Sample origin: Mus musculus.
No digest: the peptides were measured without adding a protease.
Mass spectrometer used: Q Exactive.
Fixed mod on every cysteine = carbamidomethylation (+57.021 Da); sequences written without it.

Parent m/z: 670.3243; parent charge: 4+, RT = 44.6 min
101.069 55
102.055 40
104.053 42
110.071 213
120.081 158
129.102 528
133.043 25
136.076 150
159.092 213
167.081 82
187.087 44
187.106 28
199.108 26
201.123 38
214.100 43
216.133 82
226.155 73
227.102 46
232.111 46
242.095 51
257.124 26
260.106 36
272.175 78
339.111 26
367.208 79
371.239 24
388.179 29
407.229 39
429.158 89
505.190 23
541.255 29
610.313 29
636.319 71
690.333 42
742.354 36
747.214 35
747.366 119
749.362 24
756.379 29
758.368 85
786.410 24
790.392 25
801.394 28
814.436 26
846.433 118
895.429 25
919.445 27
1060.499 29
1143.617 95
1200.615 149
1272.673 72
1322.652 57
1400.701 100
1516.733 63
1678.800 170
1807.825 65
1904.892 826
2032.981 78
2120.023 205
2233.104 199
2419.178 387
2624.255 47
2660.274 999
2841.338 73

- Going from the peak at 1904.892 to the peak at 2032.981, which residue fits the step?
  Delta = 128.089; match: lysine (K) (residue mass 128.095).

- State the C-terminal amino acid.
  The residue is phenylalanine (F).

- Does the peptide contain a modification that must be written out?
  Nope.

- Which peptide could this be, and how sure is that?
  QMWISKPEYDEAGPSIVHRKCF
Match confidence: 99%

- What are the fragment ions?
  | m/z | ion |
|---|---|
| 101.069 | a1 |
| 102.055 | Imm-E |
| 104.053 | Imm-M |
| 110.071 | Imm-H |
| 120.081 | Imm-F |
| 133.043 | Imm-C(cam) |
| 136.076 | Imm-Y |
| 159.092 | Imm-W |
| 199.108 | PE-CO internal |
| 201.123 | IS internal |
| 216.133 | SK internal |
| 226.155 | KP internal |
| 227.102 | PE internal |
| 232.111 | a2 |
| 242.095 | b2-H2O |
| 260.106 | b2 |
| 429.158 | b3-NH3 |
| 505.190 | PEYD internal |
| 541.255 | b4-H2O |
| 610.313 | y4 |
| 690.333 | b18³⁺ |
| 742.354 | b19³⁺ |
| 747.366 | y5 |
| 749.362 | y13-H2O²⁺ |
| 756.379 | b6-H2O |
| 758.368 | y13²⁺ |
| 846.433 | y6 |
| 895.429 | y15-H2O²⁺ |
| 1060.499 | y18²⁺ |
| 1143.617 | y9 |
| 1200.615 | y10 |
| 1400.701 | y12 |
| 1678.800 | y14 |
| 1807.825 | y15 |
| 1904.892 | y16 |
| 2032.981 | y17 |
| 2120.023 | y18 |
| 2233.104 | y19 |
| 2419.178 | y20 |

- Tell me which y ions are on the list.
  y4, y5, y6, y9, y10, y12, y13, y14, y15, y16, y17, y18, y19 and y20.

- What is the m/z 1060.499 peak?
  m/z 1060.499 is y18²⁺: the last 18 residues (SKPEYDEAGPSIVHRKCF), charge 2+.

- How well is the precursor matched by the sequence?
  The theoretical m/z is 670.3268, which gives an error of -3.7 ppm.

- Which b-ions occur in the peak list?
  b2, b18 and b19.